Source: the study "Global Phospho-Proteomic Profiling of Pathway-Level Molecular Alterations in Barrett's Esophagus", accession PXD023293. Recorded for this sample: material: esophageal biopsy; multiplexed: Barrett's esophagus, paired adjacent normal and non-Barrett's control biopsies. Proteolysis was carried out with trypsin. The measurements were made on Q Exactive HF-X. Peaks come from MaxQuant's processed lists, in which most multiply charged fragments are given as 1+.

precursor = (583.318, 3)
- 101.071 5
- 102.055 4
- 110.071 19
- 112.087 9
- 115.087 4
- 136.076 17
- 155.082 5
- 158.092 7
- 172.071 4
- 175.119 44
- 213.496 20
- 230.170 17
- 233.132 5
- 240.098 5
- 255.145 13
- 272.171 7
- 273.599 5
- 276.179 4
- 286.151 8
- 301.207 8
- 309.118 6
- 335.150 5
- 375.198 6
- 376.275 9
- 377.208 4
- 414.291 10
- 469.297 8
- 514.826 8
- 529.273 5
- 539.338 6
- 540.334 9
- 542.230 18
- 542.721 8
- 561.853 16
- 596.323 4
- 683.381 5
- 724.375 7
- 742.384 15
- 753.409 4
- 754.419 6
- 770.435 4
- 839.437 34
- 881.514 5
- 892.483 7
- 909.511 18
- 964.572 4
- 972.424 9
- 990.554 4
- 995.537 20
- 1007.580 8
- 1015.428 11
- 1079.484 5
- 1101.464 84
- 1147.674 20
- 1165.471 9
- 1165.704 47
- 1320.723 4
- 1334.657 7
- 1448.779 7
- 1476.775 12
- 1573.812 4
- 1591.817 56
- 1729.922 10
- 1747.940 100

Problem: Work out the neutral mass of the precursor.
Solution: 1746.932 Da, found by subtracting 1.00728 from the m/z and multiplying the difference by 3.

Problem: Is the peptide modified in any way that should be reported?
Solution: Yes, as follows: a TMT 6/10/11-plex tag on the N-terminus.

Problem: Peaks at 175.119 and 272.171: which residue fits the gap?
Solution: Measured gap 97.052 versus residue mass 97.053: a match to proline (P).

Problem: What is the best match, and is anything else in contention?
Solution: [TMT6plex]-ALHSDRPPSASQPR
Confidence: confident, 99%
Lower-ranked matches: -

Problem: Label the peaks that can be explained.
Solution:
175.119 y1+ +R
272.171 y2+ +P
742.384 y7+
839.437 y8+ +P
995.537 y9+ +R
1334.657 y12+ +HSD
724.375 y13++ +L
301.207 b1+ +[TMT6plex]-A
414.291 b2+ +L
276.179 b3++ +H
753.409 b5+ +SD
377.208 b5++
909.511 b6+ +R
1476.775 b12+
158.092 y1-NH3+
255.145 y2-NH3+
892.483 b6-NH3+
881.514 a6+
1448.779 a12+
1747.940 precursor+
101.071 imm Q
110.071 imm H
112.087 imm R-NH3
230.170 whole tag

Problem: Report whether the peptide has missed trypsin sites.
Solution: Missed cleavages: none.

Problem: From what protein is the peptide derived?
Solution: von Willebrand factor A domain-containing protein 5A (VWA5A, O00534), residues 631 to 644.